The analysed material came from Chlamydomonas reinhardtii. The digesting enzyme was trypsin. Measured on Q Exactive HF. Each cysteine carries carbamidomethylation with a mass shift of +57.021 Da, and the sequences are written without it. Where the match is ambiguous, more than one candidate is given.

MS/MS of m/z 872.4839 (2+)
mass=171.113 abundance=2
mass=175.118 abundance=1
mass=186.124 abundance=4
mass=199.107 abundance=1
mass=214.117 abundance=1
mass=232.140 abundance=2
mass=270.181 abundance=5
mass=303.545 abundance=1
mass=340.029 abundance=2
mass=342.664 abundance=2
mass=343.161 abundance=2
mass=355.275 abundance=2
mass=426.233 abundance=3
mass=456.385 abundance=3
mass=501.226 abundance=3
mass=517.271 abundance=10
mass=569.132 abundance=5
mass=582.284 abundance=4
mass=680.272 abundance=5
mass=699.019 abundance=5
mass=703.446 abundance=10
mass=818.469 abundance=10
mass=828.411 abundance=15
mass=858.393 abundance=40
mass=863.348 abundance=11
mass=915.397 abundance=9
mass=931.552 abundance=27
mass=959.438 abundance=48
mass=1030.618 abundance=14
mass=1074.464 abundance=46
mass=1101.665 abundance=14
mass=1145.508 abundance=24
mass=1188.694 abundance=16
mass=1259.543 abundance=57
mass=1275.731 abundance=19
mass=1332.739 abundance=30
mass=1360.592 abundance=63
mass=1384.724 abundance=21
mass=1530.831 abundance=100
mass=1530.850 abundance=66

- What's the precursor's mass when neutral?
  1742.953 Da, i.e. (m/z − 1.00728) × 2.

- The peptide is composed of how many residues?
  17 residues.

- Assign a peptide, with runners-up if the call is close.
  NVPTGSSAVIDSTVLRK 99%

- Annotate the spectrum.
  186.124 → a2
214.117 → b2
343.161 → PTGS internal
501.226 → PTGSSA internal
703.446 → y6
818.469 → y7
931.552 → y8
1030.618 → y9
1101.665 → y10
1188.694 → y11
1275.731 → y12
1332.739 → y13
1530.850 → y15
Apparently also in the isolation window: LGVLTNADTPEDAAEAR (2+), giving b2 171.113, y1 175.118, b3 270.181, y5 517.271, y8 858.393, y9 959.438, y10 1074.464, y11 1145.508, y12 1259.543, y13 1360.592